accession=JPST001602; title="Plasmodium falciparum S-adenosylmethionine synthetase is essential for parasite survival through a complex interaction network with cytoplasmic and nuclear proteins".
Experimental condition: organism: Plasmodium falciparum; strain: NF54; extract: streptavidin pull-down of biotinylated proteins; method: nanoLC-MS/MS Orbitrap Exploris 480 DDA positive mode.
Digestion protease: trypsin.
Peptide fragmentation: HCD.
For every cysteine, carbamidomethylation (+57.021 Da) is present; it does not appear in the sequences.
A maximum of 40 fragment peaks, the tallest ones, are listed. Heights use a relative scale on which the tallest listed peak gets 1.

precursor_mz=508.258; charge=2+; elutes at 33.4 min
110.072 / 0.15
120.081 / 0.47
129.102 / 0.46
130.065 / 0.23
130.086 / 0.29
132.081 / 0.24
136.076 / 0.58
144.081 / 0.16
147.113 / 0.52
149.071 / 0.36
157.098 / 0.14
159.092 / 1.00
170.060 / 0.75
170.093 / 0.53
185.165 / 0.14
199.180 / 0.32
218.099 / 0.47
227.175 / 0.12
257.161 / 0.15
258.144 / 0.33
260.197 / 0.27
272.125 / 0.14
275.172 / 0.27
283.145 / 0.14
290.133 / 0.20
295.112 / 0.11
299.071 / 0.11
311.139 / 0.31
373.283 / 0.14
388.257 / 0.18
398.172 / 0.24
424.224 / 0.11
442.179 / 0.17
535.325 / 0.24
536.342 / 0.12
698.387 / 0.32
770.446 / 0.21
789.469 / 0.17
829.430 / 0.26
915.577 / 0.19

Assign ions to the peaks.
y1 at 147.113; y2 at 275.172; y3 at 388.257; y4 at 535.325; y5 at 698.387; y6 at 829.430; y1-H2O at 129.102; y1-NH3 at 130.086; y2-H2O at 257.161; y2-NH3 at 258.144; a2 at 290.133; int(YF-CO) at 283.145; int(MY) at 295.112; int(YF) at 311.139; int(YFL) at 424.224; int(MYF) at 442.179; imm F at 120.081; imm Y at 136.076; imm W at 159.092

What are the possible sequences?
  WMYFLQK, probability 0.99

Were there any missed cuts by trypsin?
Count: 0.

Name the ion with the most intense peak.
m/z 159.092 is imm W: the immonium ion of tryptophan.

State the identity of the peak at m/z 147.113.
The peak at m/z 147.113 is y1: the last residue (K), charge 1+.

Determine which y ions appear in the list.
y1, y2, y3, y4, y5 and y6.